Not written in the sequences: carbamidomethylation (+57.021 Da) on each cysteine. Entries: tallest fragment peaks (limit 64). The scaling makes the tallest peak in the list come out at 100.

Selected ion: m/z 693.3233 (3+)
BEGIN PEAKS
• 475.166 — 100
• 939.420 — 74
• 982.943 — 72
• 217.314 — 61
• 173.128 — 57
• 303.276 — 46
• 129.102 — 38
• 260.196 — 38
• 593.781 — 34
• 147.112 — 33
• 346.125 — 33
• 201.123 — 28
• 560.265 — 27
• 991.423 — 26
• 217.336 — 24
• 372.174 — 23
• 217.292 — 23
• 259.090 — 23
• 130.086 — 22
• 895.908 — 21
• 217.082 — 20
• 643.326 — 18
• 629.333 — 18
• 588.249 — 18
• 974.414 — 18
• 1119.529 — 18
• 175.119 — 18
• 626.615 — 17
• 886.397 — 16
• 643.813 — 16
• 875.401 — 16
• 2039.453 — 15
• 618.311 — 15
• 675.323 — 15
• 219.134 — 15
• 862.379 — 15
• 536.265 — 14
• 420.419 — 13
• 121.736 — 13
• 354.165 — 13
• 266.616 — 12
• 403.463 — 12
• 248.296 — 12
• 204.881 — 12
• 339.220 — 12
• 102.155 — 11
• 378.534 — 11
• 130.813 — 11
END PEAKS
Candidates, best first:
- LSSGNEENKKEEDNDEIK 0.99
Formula: C83H136N24O38
Matched intensity: 43%
Protein match: Cysteine and histidine-rich domain-containing protein 1 (CHORDC1, Q9UHD1)
Residues: 135-152
Species: Homo sapiens
Assigned peaks: 129.102 -> y1-H2O; 130.086 -> y1-NH3; 147.112 -> y1; 173.128 -> a2; 201.123 -> b2; 260.196 -> y2; 560.265 -> y9++; 618.311 -> y5; 626.615 -> y16+++; 862.379 -> y7; 895.908 -> y15++; 939.420 -> y16++; 974.414 -> y8-NH3; 982.943 -> y17++; 991.423 -> y8; 1119.529 -> y9

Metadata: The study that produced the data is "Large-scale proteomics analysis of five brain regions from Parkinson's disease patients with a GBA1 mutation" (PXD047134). Sample source (organism): Homo sapiens. Conditions of this sample: material: brain tissue; clinical group: control. The digestion used trypsin. Fragment spectra were generated by HCD and measured on Q Exactive HF.